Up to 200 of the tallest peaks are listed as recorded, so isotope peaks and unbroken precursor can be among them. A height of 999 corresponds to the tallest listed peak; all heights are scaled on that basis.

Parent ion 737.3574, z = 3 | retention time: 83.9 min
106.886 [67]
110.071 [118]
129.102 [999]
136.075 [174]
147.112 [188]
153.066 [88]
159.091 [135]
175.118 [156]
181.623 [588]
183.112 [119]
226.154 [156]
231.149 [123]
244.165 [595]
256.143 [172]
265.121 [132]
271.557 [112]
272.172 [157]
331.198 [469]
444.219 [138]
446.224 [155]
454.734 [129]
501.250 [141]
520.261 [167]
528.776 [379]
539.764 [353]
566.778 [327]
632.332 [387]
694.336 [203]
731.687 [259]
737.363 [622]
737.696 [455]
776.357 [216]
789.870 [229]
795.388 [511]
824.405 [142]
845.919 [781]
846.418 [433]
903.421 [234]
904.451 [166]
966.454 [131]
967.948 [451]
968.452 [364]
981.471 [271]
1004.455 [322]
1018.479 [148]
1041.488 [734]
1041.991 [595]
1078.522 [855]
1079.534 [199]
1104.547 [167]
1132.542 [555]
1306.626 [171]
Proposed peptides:
1. KFEDLRDPMPWYSVDSPK | 99%
Monoisotopic mass: 2209.0514 Da | Error: -0.5 ppm | Bond coverage: 14 of 17 | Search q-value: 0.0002 | Observed mass: 2209.050 Da
Matched peaks:
y1 +K 147.112
y2 +P 244.165
y3 +S 331.198
y4 +D 446.224
y6 +SV 632.332
y7 +Y 795.388
y8 +W 981.471
y9 +P 1078.522
y9++ 539.764
y11 +PM 1306.626
y14++ +LRD 845.919
y15++ +D 903.421
y16++ +E 967.948
y17++ +F 1041.488
b7 904.451
b8++ +P 501.250
b9 +M 1132.542
b9++ 566.778
b12++ +PWY 789.870
y1-H2O 129.102
y2-H2O 226.154
b7-NH3++ 444.219
a9 1104.547
precursor-NH3+++ 731.687
precursor+++ 737.363
imm(Y) 136.075
imm(W) 159.091
precursor+++ iso1 737.696
y14++ iso1 846.418
y16++ iso1 968.452
y17++ iso1 1041.991
y9 iso1 1079.534

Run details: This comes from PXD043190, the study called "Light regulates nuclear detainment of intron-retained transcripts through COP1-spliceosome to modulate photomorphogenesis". Sample organism: Arabidopsis thaliana. Sample details: genotype: DCS3 overexpression (HA tag); treatment: immunoprecipitation bait DCS3 (HA tag). Proteins were proteolysed with trypsin. Tandem mass spectra were obtained on Orbitrap Fusion by means of HCD fragmentation.